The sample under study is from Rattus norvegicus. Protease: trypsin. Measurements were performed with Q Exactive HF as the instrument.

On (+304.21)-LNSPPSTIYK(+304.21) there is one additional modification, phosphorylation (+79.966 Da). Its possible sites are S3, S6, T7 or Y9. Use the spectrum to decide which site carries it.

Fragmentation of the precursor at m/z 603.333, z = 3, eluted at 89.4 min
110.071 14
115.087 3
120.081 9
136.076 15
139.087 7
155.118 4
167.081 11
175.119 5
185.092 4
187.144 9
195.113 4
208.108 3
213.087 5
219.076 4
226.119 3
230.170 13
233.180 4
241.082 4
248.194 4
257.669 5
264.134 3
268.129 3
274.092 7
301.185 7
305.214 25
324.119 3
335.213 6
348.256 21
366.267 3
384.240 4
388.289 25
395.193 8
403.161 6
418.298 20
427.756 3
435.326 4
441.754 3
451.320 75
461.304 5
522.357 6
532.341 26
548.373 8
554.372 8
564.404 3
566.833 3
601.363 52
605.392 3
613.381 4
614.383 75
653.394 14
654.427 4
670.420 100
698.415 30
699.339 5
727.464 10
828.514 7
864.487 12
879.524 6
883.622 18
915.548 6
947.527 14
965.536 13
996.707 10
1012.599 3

S3 fits b3+ at 699.339, y5+ at 915.548 and y6+ at 1012.599; the alternative, S6, fails to. b3+ at 699.339, y4+ at 828.514 and y5+ at 915.548 will fit S3 but will not fit T7. The fragment evidence, y2+ at 614.383, y3+ at 727.464 and y4+ at 828.514, agrees with S3 but not with Y9. With the modification at S3, the peptide reads (+304.21)-LNS(+79.97)PPSTIYK(+304.21).

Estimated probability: 0.99
Identified fragments: 136.076 imm. Y; 167.081 PS-H2O internal; 185.092 PS internal; 195.113 PP internal; 305.214 tag ion; 418.298 b1+; 451.320 y1+; 532.341 b2+; 601.363 b3-H3PO4+; 614.383 y2+; 698.415 b4-H3PO4+; 699.339 b3+; 727.464 y3+; 828.514 y4+; 915.548 y5+; 1012.599 y6+